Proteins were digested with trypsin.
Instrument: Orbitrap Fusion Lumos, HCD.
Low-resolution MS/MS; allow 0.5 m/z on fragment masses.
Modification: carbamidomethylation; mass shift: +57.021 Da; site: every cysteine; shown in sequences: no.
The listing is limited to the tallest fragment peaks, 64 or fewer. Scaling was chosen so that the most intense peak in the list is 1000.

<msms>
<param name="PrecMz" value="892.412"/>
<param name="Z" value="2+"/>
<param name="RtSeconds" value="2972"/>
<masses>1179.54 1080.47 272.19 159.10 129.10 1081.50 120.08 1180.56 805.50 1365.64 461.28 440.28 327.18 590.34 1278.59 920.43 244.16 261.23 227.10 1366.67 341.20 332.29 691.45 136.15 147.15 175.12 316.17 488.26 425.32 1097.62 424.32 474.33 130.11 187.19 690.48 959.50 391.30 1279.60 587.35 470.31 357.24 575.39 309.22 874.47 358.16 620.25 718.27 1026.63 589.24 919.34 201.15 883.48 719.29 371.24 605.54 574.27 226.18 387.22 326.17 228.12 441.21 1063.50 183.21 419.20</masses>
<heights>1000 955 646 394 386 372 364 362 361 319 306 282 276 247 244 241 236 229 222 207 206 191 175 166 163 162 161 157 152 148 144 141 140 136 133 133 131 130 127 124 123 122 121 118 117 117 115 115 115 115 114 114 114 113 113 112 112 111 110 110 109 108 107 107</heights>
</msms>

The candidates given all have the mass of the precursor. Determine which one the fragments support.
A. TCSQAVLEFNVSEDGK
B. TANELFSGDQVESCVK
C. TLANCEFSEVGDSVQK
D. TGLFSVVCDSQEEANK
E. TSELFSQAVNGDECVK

TGLFSVVCDSQEEANK, listed as D.

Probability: 99%
Peak annotations: immonium F = 120.08, y(1)-H2O = 129.10, y(1) = 147.15, b(2) = 159.10, a(3) or y(2)-NH3 = 244.16, y(2) = 261.23, b(3) = 272.19, y(3) = 332.29, a(4) = 391.30, b(4) = 419.20, y(4) = 461.28, b(5)-H2O = 488.26, b(6)-H2O = 587.35, y(5) = 590.34, y(6) = 718.27, y(7) = 805.50, precursor-H2O^2 = 883.48, y(8) = 920.43, y(9) = 1080.47, y(9) isotope = 1081.50, y(10) = 1179.54, y(10) isotope = 1180.56, y(11) = 1278.59, y(11) isotope = 1279.60, y(12) = 1365.64, y(12) isotope = 1366.67